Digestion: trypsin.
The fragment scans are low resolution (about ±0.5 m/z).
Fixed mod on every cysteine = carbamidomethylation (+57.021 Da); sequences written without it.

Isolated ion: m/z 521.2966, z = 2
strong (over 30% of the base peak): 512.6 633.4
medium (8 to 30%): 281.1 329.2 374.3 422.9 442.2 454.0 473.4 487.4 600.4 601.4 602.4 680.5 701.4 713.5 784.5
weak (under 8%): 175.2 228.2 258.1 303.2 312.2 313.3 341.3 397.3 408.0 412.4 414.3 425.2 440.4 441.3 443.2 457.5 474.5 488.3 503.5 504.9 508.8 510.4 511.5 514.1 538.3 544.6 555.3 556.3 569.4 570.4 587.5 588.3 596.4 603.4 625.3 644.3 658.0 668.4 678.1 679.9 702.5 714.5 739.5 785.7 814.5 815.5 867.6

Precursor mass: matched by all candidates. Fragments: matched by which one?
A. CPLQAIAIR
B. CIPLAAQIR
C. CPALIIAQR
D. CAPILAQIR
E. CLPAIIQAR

Candidate C. Matched ions (b and y): 6 for A, 5 for B, 15 for C, 9 for D and 9 for E.

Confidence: 99%
Assignments: 175.2 y1, 258.1 b2, 303.2 y2, 329.2 b3, 374.3 y3, 414.3 a4, 442.2 b4, 443.2 b4 M+1, 487.4 y4, 488.3 y4 M+1, 512.6 precursor-H2O++, 555.3 b5, 556.3 b5 M+1, 600.4 y5, 601.4 y5 M+1, 668.4 b6, 713.5 y6, 714.5 y6 M+1, 739.5 b7, 784.5 y7, 785.7 y7 M+1, 867.6 b8